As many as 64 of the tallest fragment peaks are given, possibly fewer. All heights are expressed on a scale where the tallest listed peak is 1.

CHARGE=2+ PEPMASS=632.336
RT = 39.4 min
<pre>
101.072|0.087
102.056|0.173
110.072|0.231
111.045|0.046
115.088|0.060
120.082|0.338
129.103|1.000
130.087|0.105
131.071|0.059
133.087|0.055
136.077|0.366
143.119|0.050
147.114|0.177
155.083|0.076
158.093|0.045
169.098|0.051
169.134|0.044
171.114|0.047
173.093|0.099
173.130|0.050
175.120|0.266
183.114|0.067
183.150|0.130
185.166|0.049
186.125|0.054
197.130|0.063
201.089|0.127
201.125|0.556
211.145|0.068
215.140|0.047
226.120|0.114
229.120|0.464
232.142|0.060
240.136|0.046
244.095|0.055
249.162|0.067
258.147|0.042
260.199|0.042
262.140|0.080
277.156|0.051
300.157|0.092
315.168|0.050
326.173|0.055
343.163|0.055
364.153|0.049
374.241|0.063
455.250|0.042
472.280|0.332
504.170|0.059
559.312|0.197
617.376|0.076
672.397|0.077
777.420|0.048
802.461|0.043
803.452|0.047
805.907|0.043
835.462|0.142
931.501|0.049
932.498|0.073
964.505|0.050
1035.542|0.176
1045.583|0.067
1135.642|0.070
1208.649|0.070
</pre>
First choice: VEAEYLSPLDK
Match confidence: 90%
Molecular formula: C57H90N12O20
Bonds covered: 8 of 10
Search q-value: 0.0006
Protein match: Zinc finger protein 217 (ZNF217, O75362)
Location: 100-110
Protein's organism: Homo sapiens
Neutral mass: 1262.657 Da
Order taken from the database: V1-E2, P8-L9
Fragment annotation:
ion	m/z
y1	147.114
y2	262.140
y4	472.280
y5	559.312
y6	672.397
y7	835.462
y8	964.505
y9	1035.542
b2	229.120
b3	300.157
y1-H2O	129.103
y1-NH3	130.087
y4-NH3	455.250
a2	201.125
PLD internal	326.173
AEY internal	364.153
Imm-E	102.056
Imm-Y	136.077

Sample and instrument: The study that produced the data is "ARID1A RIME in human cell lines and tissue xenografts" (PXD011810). In terms of species, the sample is from Homo sapiens. Conditions of this sample: treatment: BRG1 immunoprecipitation; extract: chromatin-bound proteins (RIME); method: Q Exactive HF, data-dependent MS2, label-free. Protein digestion was performed with trypsin. For these spectra the fragmentation method was HCD.